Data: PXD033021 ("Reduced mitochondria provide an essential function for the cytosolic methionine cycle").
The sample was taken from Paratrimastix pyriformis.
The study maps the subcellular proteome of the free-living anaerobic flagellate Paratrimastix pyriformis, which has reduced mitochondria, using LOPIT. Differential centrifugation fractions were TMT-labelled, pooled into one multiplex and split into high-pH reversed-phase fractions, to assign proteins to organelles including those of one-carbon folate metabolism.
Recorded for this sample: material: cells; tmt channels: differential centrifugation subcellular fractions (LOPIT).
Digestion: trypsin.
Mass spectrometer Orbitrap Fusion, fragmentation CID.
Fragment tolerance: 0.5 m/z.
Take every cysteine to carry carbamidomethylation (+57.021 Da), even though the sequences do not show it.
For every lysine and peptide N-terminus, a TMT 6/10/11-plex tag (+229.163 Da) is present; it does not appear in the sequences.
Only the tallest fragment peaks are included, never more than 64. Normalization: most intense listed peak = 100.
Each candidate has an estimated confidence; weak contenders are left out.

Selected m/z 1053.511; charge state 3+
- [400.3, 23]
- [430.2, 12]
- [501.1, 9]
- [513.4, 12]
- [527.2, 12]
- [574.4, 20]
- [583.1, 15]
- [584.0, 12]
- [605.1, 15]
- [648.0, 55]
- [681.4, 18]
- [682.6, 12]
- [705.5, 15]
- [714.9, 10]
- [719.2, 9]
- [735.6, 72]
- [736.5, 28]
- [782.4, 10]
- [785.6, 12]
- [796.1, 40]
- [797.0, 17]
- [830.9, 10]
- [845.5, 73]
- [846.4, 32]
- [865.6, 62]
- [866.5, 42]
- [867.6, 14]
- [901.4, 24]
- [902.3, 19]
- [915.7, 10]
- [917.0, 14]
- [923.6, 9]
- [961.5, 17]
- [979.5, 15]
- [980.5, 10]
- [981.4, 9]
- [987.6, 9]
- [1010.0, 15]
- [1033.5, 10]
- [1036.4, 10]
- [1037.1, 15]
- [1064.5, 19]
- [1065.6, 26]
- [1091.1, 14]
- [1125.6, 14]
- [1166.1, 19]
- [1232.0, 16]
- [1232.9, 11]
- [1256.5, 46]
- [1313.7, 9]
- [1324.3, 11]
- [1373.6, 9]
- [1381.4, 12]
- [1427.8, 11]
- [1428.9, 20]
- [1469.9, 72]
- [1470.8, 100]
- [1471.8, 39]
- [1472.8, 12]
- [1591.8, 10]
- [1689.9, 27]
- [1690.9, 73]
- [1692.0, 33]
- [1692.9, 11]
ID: ATVADDVYTFDYVPDDYNPSPALGPAR (confidence 0.99)
Elemental formula: C140[13C]4H209N32[15N]O47
Calculated mass: 3157.5083 Da
Share of listed intensity explained: 35%
Backbone bonds with an ion: 10 of 26
Neutral mass: 3157.511 Da
Stretches of unproven order: A1-V7, T9-D11, P14-Y17, P19-S20, P21-A22, G24-R27
Identified fragments: 400.3: y4 | 513.4: y5 | 681.4: y7 | 865.6: y9 | 979.5: y10 | 1469.9: y14 | 735.6: y14(2+) | 901.4: b7 | 1064.5: b8 | 1427.8: b11 | 796.1: b12(2+) | 1689.9: b13 | 845.5: b13(2+) | 961.5: y10-18 | 1125.6: y11-17 | 980.5: y10 iso1